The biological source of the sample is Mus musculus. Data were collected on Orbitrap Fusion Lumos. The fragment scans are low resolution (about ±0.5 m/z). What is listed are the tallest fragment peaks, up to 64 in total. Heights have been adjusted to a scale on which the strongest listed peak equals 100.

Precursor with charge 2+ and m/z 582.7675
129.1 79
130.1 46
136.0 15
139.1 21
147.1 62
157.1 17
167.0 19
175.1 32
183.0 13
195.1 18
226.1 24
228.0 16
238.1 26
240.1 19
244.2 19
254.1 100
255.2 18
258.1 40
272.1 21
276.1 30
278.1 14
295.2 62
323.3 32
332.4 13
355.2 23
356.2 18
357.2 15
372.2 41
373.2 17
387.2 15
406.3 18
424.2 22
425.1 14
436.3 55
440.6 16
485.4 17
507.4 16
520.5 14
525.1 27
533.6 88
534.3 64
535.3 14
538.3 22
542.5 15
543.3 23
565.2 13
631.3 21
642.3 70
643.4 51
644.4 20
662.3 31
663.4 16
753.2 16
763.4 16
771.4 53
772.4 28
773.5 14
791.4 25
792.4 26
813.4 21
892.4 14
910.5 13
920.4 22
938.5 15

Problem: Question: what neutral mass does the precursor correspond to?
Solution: Multiplying (m/z − 1.00728) by 2 gives a neutral mass of 1163.520 Da.

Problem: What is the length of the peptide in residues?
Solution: Residue count: 9.

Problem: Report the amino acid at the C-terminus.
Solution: Lysine, written K.

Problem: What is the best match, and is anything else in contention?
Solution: RPS[Phospho]LPEEEK 99%

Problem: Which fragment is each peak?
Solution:
b2: 254.1
precursor-H3PO4(2+): 533.6
a1: 129.1
y1: 147.1
b4-H3PO4: 436.3
b3-H3PO4: 323.3
b6-H3PO4: 662.3
y2: 276.1
b7-H3PO4: 791.4
a2: 226.1
b8-H3PO4: 920.4
y5 or b5: 631.3
y7-H3PO4: 813.4
b6-H3PO4 13C: 663.4
y8-H3PO4: 910.5

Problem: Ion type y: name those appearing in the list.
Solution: y1 and y2.

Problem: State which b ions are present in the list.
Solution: b2.